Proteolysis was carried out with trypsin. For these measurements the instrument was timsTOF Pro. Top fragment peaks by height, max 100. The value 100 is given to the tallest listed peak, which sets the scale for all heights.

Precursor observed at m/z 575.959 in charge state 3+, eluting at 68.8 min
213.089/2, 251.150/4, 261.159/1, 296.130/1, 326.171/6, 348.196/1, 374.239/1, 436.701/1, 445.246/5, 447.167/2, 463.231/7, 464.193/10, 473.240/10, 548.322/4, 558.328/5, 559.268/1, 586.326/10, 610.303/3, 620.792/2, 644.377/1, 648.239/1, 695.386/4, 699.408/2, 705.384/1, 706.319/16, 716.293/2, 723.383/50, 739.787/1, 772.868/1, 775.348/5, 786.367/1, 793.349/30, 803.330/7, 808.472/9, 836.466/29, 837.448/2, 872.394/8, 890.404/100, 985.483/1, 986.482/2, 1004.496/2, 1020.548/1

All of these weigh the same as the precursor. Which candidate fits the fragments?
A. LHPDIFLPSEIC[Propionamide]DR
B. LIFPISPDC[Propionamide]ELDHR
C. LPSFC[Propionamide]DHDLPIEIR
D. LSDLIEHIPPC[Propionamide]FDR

A

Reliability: very strong
Labelled peaks:
* 213.089 = int. PD
* 251.150 = b(2)
* 261.159 = int. IF
* 326.171 = int. PDI
* 436.701 = y(7)-H2O²⁺
* 445.246 = int. FLPS
* 447.167 = y(3)-NH3
* 463.231 = b(4)
* 464.193 = y(3)
* 473.240 = int. PDIF
* 559.268 = y(4)-H2O
* 586.326 = int. PDIFL
* 695.386 = a(6)
* 706.319 = y(5)
* 716.293 = int. PSEIC[Propionamide]D
* 723.383 = b(6)
* 775.348 = y(6)-H2O
* 793.349 = y(6)
* 808.472 = a(7)
* 836.466 = b(7)
* 872.394 = y(7)-H2O
* 890.404 = y(7)
* 985.483 = y(8)-H2O
* 1020.548 = b(9)